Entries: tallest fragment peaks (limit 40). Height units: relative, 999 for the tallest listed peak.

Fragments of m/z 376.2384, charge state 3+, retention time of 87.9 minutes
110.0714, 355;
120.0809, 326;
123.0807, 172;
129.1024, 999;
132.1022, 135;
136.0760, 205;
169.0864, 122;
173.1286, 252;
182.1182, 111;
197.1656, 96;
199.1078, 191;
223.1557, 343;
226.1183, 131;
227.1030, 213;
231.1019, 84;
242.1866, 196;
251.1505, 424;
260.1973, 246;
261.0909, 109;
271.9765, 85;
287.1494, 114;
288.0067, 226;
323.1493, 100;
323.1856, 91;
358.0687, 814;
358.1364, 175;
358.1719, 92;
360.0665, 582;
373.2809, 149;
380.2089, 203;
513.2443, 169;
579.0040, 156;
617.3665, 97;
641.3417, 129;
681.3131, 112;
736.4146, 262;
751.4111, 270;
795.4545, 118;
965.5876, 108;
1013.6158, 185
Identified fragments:
  132.10 y1
  260.20 y2
  373.28 y3
  251.15 b2
  513.24 b4
  641.34 b5
  242.19 y2-18
  380.21 b3-18
  736.41 b6-18
  223.16 a2
  110.07 H immonium
  120.08 F immonium
Ranking:
- HLFDKIIKI: confident
Modified residues: none
Monoisotopic mass: 1125.6910 Da
Error: +2.1 ppm
Bonds covered: 6 of 8
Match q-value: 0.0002
From protein: Fer-1-like protein 6 (FER1L6, Q2WGJ9)
Taxon: Homo sapiens
Stretches of unproven order: H1-L2, F3-D4

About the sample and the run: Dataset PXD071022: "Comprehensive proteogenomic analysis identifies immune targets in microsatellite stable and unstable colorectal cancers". The origin of the sample is Homo sapiens. Frozen tumour tissue was homogenised and lysed in CHAPS. MHC I complexes were immunoprecipitated with W6/32, eluted with acid and peptides desalted on C18 stage tips. Runs used a nanoLC Aurora 25 cm C18 column with a 106 min gradient on an Orbitrap Ascend in DDA mode. Experimental condition: material: primary tumor tissue (colon); clinical group: colorectal adenocarcinoma; extract: HLA class I peptides (W6/32 immunoprecipitation). Was there a digestion step? No, the peptides were measured without protease treatment. Spectrometer: Orbitrap Ascend.